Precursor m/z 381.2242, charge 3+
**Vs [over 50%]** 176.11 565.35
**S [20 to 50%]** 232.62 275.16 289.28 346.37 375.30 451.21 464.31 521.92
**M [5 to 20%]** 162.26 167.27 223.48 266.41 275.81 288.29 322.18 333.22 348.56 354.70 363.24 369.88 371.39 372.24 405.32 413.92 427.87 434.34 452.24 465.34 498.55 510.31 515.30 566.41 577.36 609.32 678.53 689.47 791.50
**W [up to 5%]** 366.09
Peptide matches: {"[+57.0215]-RHLLNYLR": "low, 60%", "RH[+57.0215]LLNYLR": "very low, 15%"}
The fragments leave the site open.
Measured neutral mass: 1140.651 Da
Annotated peaks (best match): 176.11 b2 2+; 232.62 b3 2+; 288.29 y2; 289.28 b4 2+; 333.22 b2-H2O; 346.37 b5 2+; 375.30 p-H2O 3+; 427.87 b6 2+; 434.34 y3-NH3; 451.21 y3; 452.24 y3 M+1; 464.31 b3; 465.34 b3 M+1; 565.35 y4; 566.41 y4 M+1; 577.36 b4; 678.53 y5; 791.50 y6

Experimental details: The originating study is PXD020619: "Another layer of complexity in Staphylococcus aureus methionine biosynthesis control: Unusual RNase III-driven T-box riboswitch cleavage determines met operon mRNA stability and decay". Sample from Staphylococcus aureus subsp. aureus str. Newman. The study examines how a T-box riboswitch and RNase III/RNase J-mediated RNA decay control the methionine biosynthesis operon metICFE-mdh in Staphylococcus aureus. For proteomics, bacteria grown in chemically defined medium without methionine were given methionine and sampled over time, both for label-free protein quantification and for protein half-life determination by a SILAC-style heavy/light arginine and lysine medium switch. Sample details: strain: Newman; material: cells; medium: chemically defined medium without methionine; treatment: methionine addition after methionine deprivation; dose: 10 mM methionine; time: 60 min after methionine addition; method: Orbitrap Elite, label-free. The peptides come from proteins digested with trypsin. Precursor fragmentation: CID. Fragments were measured at unit resolution, so match them within 0.5 m/z.